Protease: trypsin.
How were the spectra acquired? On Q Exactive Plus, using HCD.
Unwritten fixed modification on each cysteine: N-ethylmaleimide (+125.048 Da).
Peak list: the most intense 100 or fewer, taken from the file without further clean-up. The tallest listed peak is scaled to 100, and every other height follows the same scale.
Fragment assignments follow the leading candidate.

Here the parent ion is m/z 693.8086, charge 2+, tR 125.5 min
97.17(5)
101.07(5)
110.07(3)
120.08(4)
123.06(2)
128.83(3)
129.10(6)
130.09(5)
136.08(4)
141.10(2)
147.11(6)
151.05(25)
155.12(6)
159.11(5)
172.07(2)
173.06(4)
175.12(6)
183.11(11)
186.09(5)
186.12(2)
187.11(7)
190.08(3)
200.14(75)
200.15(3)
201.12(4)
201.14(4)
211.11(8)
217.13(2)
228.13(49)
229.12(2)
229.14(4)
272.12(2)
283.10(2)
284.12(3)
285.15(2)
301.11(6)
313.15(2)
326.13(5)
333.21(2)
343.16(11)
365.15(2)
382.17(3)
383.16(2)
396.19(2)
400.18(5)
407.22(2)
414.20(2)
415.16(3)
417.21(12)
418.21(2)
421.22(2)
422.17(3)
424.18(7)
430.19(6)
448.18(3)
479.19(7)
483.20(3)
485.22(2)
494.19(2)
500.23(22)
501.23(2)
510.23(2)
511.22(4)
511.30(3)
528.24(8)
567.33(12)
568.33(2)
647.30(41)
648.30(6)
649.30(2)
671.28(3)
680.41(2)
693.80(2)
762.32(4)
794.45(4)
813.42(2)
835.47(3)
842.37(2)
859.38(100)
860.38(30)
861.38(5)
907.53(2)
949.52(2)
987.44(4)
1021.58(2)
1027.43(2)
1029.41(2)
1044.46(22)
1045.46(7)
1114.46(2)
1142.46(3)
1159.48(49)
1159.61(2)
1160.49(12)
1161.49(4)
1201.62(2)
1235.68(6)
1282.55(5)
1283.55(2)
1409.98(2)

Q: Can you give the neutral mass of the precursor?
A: Neutral mass: 1385.603 Da; formula: (m/z − 1.00728) × 2.

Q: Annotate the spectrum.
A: 101.07: immonium Q; 120.08: immonium F; 173.06: internal DG; 175.12: y(1); 186.09: internal GQ; 200.14: a(2); 201.12: internal LD-28; 201.14: a(2) iso1; 211.11: b(2)-17; 228.13: b(2); 229.12: internal LD; 229.14: b(2) iso1; 301.11: internal DGQ; 326.13: b(3)-17; 343.16: b(3); 382.17: b(4)-18; 383.16: b(4)-17; 400.18: b(4); 414.20: internal LDGQ; 430.19: y(6)(2+); 483.20: y(3)-17; 485.22: y(7)-18(2+); 500.23: y(3); 501.23: y(3) iso1; 510.23: b(5)-18; 511.22: b(5)-17; 528.24: b(5); 647.30: y(4); 648.30: y(4) iso1; 649.30: y(4) iso2; 762.32: y(5); 859.38: y(6); 860.38: y(6) iso1; 861.38: y(6) iso2; 987.44: y(7); 1027.43: y(8)-17; 1044.46: y(8); 1045.46: y(8) iso1; 1142.46: y(9)-17; 1159.48: y(9); 1160.49: y(9) iso1; 1161.49: y(9) iso2

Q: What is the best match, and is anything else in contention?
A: NLDGQPDFPCR
Assignment confidence: very high

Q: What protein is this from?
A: Transmembrane 9 superfamily member (TM9SF3, Q9VRN1), residues 422 to 432.

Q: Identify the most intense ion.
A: At m/z 859.38 the ion is y(6), which denotes the last 6 residues (PDFPCR), charge 1+.

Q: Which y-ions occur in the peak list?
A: y1, y3, y4, y5, y6, y7, y8 and y9.